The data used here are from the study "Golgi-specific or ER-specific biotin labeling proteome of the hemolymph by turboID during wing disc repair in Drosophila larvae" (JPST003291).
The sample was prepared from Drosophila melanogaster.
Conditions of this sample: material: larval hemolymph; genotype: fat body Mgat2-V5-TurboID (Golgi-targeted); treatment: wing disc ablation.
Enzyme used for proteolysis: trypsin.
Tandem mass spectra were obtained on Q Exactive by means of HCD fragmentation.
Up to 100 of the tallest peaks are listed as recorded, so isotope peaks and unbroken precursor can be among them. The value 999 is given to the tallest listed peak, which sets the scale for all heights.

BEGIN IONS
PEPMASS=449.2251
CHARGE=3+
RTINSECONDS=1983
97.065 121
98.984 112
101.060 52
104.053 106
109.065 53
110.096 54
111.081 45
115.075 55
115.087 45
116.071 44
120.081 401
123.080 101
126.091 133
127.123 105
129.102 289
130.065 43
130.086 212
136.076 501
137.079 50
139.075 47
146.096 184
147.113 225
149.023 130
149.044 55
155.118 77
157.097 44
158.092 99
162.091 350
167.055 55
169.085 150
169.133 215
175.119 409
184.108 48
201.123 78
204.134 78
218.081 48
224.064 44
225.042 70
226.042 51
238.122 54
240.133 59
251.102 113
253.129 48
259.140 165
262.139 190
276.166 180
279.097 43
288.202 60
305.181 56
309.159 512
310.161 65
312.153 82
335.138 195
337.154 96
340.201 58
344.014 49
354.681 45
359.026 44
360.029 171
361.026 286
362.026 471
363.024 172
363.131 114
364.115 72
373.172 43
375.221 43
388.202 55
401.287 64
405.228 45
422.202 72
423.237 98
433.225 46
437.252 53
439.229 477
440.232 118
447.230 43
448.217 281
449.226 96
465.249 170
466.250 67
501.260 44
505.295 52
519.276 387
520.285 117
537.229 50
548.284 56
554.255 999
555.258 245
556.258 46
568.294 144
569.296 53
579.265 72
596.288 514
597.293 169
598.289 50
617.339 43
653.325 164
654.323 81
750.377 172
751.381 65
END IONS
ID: (+26)-KFYMPVDYTR 0.80 / other 0.20
What each peak is:
- imm M, 104.05
- imm F, 120.08
- a1, 127.12
- imm Y, 136.08
- imm Y+i, 137.08
- b1, 155.12
- y1-NH3, 158.09
- y1, 175.12
- y2-NH3, 259.14
- y2, 276.17
- int PVD, 312.15
- y3-NH3, 422.20
- a3, 437.25
- y3, 439.23
- y3+i, 440.23
- prec^3, 449.23
- b3, 465.25
- b3+i, 466.25
- y4-NH3, 537.23
- y4, 554.26
- y4+i, 555.26
- y4+2i, 556.26
- a4, 568.29
- a4+i, 569.30
- b4-NH3, 579.27
- b4, 596.29
- b4+i, 597.29
- y5, 653.33
- y5+i, 654.32
- y6, 750.38
- y6+i, 751.38